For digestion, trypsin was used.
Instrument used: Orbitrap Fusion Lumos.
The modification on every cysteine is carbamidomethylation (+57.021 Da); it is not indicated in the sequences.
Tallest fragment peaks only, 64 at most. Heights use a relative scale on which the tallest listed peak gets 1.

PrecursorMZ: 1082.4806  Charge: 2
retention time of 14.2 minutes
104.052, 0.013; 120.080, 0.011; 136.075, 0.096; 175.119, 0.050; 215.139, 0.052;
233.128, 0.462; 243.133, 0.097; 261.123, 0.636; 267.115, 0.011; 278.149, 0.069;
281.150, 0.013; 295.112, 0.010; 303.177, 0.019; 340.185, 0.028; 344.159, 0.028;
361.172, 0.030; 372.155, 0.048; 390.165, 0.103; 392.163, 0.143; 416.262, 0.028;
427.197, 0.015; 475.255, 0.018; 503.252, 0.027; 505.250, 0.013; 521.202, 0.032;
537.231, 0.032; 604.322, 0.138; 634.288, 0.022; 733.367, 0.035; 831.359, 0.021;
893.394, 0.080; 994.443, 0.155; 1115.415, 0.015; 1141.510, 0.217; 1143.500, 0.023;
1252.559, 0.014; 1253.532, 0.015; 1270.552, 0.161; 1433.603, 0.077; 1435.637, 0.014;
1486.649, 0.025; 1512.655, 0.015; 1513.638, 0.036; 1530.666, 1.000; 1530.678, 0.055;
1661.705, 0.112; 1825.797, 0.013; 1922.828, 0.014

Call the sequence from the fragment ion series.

Charge 2+ and m/z 1082.4806 put the neutral mass of the precursor at 2162.947 Da.

y ladder, starting at 19.018 for water plus a proton, read from the C-terminus:
y1 175.119: +156.101 = R
y2 303.177: +128.058 = Q
y3 416.262: +113.085 = L/I
y5 604.322: +188.060 = a gap consistent with G + M, or S + T
y6 733.367: +129.045 = E
y7 893.394: +160.027 = C(+57.02)
y8 994.443: +101.049 = T
y9 1141.510: +147.067 = F
y10 1270.552: +129.042 = E
y11 1433.603: +163.051 = Y
y12 1530.666: +97.063 = P
y13 1661.705: +131.039 = M
Delta (MH+ - last y): 502.25 = a stretch of undetermined residues

Take a proton (1.007) as the start and read the b series from the N-terminus:
b2 243.133: +242.126 = a gap consistent with E + L/I, or K + N
b3 340.185: +97.052 = P
b4 503.252: +163.067 = Y
b5 634.288: +131.036 = M

Reading, N- to C-terminus: [242.126 Da]PYMPYEFTCE[188.060 Da]LQR (unresolved stretches are given as masses). Each L may be isoleucine.

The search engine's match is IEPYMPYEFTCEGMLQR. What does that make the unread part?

- IE: calculated 242.127, observed 242.126
- GM: calculated 188.062, observed 188.060
Total: 2162.948 Da calculated, 2162.947 Da from the precursor.

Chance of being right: 99%
Annotated peaks: 175.12 [y1], 303.18 [y2], 416.26 [y3], 604.32 [y5], 733.37 [y6], 893.39 [y7], 994.44 [y8], 1141.51 [y9], 1270.55 [y10], 1433.60 [y11], 1530.67 [y12], 1661.71 [y13], 831.36 [y13^2], 243.13 [b2], 340.19 [b3], 503.25 [b4], 634.29 [b5], 1512.66 [y12-H2O], 1513.64 [y12-NH3], 215.14 [a2], 475.26 [a4], 233.13 [PY-CO internal], 261.12 [PY internal], 267.12 [YM-CO internal], 295.11 [YM internal], 372.16 [EPY-H2O internal], 390.17 [EPY internal], 392.16 [PYM internal], 521.20 [EPYM internal], 537.23 [PYEF internal], 104.05 [immonium M], 120.08 [immonium F], 136.08 [immonium Y]